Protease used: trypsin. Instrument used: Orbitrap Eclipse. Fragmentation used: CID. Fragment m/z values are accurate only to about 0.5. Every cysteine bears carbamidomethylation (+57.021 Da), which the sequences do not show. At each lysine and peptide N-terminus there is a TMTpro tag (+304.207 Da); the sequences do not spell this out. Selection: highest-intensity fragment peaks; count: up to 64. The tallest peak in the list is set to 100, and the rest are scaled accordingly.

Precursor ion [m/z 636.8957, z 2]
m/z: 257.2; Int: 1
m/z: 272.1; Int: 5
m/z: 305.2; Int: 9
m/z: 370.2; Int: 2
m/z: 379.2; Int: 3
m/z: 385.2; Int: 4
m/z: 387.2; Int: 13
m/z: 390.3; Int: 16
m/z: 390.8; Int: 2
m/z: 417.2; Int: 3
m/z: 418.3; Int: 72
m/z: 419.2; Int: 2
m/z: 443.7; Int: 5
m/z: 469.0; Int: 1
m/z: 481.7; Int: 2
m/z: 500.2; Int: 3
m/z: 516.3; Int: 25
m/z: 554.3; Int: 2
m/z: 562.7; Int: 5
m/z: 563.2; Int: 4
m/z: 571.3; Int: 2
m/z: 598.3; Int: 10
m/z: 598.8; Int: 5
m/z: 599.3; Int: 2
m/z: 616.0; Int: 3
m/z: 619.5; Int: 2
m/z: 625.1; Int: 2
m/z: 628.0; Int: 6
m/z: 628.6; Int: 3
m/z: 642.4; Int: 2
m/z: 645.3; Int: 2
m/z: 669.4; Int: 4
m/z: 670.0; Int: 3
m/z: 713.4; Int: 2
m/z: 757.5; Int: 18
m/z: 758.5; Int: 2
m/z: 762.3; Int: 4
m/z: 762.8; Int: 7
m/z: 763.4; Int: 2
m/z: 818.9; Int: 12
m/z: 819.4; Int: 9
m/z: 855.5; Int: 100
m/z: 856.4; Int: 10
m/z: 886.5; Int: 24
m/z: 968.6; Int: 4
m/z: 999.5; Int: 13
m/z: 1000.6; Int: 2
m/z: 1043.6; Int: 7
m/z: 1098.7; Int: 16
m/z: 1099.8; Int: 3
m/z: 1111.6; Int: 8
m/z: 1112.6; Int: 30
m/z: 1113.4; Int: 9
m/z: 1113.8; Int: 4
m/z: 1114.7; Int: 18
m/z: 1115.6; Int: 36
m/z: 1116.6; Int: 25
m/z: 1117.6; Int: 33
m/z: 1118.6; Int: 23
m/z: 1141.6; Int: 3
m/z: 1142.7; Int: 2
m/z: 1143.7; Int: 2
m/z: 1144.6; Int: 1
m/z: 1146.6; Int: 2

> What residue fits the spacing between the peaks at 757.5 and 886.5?
The spacing of 129.0 matches glutamate (E), whose residue mass is 129.0.

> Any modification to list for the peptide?
No reportable modification.

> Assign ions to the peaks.
370.2 y3-NH3; 387.2 y3; 390.3 a1; 418.3 b1; 419.2 b1 isotope; 516.3 y4; 628.0 p-H2O++; 757.5 b4; 855.5 y7; 856.4 y7 isotope; 886.5 b5; 999.5 b6; 1000.6 b6 isotope; 1098.7 b7; 1099.8 b7 isotope

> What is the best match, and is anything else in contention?
IPLEELVR (0.99)

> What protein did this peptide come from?
ADP-ribose pyrophosphatase (KY5_1675c, A0A291Q5C9), residues 156 to 163.